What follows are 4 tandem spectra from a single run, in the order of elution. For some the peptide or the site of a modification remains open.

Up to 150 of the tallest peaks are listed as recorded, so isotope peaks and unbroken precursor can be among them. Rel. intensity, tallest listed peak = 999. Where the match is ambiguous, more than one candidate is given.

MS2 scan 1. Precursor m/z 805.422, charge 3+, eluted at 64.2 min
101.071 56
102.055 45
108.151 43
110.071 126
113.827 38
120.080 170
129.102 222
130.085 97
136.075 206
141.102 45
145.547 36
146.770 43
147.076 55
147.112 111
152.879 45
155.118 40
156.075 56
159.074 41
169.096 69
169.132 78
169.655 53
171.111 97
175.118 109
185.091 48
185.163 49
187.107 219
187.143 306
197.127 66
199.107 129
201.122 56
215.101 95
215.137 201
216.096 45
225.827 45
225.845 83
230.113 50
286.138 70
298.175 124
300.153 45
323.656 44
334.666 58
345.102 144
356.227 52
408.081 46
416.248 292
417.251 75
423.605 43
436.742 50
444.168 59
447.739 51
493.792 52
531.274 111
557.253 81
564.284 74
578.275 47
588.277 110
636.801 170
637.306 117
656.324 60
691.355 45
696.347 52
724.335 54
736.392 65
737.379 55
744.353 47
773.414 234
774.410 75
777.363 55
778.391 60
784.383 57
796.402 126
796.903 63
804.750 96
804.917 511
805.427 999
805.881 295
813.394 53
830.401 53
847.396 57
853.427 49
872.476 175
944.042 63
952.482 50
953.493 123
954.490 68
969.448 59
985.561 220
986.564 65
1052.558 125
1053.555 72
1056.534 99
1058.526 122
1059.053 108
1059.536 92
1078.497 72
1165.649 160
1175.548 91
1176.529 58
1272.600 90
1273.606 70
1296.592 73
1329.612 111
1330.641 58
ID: TPVPVTNSPYASDVLVK(gg)DPTAK isolated at M+1
Estimated probability: 80%
Next best: TPVPVTN(deam)SPYASDVLVK(gg)DPTAK, 5%
A deamidated peptide is hard to tell from a heavier isotope of the unmodified one.
Peak labels, taking the likeliest candidate:
* 129.102 = y1-H2O
* 130.085 = y1-NH3
* 136.075 = immonium Y
* 147.112 = y1
* 171.111 = a2
* 199.107 = b2
* 201.122 = y2-NH3
* 298.175 = b3
* 416.248 = y4
* 417.251 = y4 M+1
* 436.742 = y7++
* 531.274 = y5
* 773.414 = y6
* 872.476 = y7
* 985.561 = y8
* 986.564 = y8 M+1
* 1056.534 = b10
* 1329.612 = b13

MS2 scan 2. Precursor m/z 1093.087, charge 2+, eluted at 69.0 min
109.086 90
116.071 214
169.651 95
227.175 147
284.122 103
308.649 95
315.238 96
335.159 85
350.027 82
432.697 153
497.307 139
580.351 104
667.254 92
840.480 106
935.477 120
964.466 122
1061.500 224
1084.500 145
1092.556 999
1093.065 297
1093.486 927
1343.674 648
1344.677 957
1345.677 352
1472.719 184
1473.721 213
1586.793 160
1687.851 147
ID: ILAQATLEPELDLEGSNK(gg)K isolated at M+2
Estimated probability: 55%
Peak labels:
* 227.175 = b2
* 497.307 = b5
* 840.480 = b8
* 1343.674 = y11
* 1344.677 = y11 M+1
* 1345.677 = y11 M+2
* 1472.719 = y12
* 1473.721 = y12 M+1

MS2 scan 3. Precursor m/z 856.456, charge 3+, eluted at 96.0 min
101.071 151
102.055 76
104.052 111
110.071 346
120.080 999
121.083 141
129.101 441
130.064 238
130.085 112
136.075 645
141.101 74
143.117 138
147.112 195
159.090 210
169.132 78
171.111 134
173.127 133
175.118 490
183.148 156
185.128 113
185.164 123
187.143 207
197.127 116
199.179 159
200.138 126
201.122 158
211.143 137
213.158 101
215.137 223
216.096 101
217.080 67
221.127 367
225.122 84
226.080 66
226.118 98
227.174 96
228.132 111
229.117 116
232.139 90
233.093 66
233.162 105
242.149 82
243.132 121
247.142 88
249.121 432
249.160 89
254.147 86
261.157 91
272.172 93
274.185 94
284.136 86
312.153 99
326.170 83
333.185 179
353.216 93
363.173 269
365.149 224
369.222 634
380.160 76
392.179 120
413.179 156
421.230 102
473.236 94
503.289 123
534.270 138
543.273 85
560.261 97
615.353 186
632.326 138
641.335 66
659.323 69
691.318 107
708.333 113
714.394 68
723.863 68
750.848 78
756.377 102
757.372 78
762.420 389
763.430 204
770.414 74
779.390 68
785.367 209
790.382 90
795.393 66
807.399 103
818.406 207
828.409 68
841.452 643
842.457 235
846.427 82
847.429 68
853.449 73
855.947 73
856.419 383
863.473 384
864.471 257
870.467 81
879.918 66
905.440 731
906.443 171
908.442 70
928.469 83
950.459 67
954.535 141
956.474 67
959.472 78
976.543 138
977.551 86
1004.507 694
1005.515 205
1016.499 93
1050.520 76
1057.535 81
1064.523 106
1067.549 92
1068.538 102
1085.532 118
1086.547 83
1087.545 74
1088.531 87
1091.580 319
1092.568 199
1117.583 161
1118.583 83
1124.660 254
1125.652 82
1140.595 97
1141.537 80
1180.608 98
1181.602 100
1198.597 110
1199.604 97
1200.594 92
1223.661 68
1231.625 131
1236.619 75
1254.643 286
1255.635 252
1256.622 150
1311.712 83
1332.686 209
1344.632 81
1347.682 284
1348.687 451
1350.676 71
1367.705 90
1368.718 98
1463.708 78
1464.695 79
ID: VGK(gg)EVELESILYDLTFNNIVR isolated at M+2
Estimated probability: 99%
Peak labels:
* 102.055 = immonium E
* 120.080 = immonium F
* 121.083 = immonium F M+1
* 129.101 = a2
* 136.075 = immonium Y
* 175.118 = y1
* 274.185 = y2
* 392.179 = int LYD
* 534.270 = b9-H2O++
* 543.273 = b9++
* 615.353 = y5
* 756.377 = b6
* 762.420 = y6
* 763.430 = y6 M+1
* 795.393 = b13++
* 846.427 = y7-NH3
* 847.429 = y7-NH3 M+1
* 863.473 = y7
* 864.471 = y7 M+1
* 976.543 = y8
* 977.551 = y8 M+1
* 1067.549 = b9-H2O
* 1068.538 = b9-NH3
* 1085.532 = b9
* 1091.580 = y9
* 1180.608 = b10-H2O
* 1181.602 = b10-NH3
* 1236.619 = y10-H2O
* 1254.643 = y10
* 1311.712 = b11
* 1350.676 = y11-NH3
* 1367.705 = y11
* 1368.718 = y11 M+1

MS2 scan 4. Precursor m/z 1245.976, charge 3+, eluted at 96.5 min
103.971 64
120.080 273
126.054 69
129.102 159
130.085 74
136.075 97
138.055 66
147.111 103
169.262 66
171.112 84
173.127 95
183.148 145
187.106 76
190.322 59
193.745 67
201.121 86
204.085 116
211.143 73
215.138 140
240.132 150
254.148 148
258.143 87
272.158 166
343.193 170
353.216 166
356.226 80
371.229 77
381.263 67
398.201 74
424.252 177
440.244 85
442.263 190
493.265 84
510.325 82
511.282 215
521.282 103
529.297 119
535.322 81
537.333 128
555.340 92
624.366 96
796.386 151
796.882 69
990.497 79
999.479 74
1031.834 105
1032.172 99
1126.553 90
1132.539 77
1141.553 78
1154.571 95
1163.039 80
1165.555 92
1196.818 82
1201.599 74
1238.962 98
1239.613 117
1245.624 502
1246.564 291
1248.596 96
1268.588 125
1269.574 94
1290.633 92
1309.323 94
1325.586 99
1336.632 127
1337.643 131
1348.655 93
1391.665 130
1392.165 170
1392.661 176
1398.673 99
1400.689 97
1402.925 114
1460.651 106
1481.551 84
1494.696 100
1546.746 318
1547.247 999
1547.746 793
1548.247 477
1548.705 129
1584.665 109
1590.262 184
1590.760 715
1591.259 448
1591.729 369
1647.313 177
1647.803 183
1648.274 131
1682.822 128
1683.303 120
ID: VASIALSPN(deam)VSAQIFMGLMVNPPKPGDISYDQFAR isolated at M+1
Estimated probability: 40%
Next best: VASIALSPNVSAQIFMGLMVN(deam)PPKPGDISYDQFAR isolated at M+1, 25%; VASIALSPNVSAQIFMGLMVNPPKPGDISYDQFAR isolated at M+2, 15%; VASIALSPNVSAQ(deam)IFMGLMVNPPKPGDISYDQFAR isolated at M+1, 10%
A deamidated peptide is hard to tell from a heavier isotope of the unmodified one.
Peak labels, taking the likeliest candidate:
* 120.080 = immonium F
* 136.075 = immonium Y
* 171.112 = b2
* 240.132 = b3-H2O
* 254.148 = int ASI-H2O
* 258.143 = b3
* 272.158 = int ASI
* 343.193 = int ASIA
* 353.216 = b4-H2O
* 371.229 = b4
* 398.201 = int KPGD
* 424.252 = b5-H2O
* 442.263 = b5
* 521.282 = y4
* 537.333 = b6-H2O
* 555.340 = b6
* 624.366 = b7-H2O
* 999.479 = y8
* 1239.613 = p-H2O+++
* 1245.624 = p+++
* 1248.596 = y22++
* 1268.588 = y11
* 1391.665 = y25++
* 1392.165 = y25++ M+1
* 1392.661 = y25++ M+2
* 1547.247 = y28++
* 1547.746 = y28++ M+1
* 1548.247 = y28++ M+2
* 1590.760 = y14
* 1647.313 = y30++
* 1647.803 = y30++ M+1
* 1682.822 = y31++

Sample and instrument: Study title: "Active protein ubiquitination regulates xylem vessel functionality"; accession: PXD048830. Biological source: Arabidopsis thaliana. Experimental condition: material: seedling; treatment: dexamethasone (DEX); dose: 10 uM; time: 6 h; medium: Murashige and Skoog medium; extract: ubiquitin remnant (K-ε-GG) peptide immunoprecipitation. Cleaved with trypsin. Acquisition: HCD on Q Exactive Plus.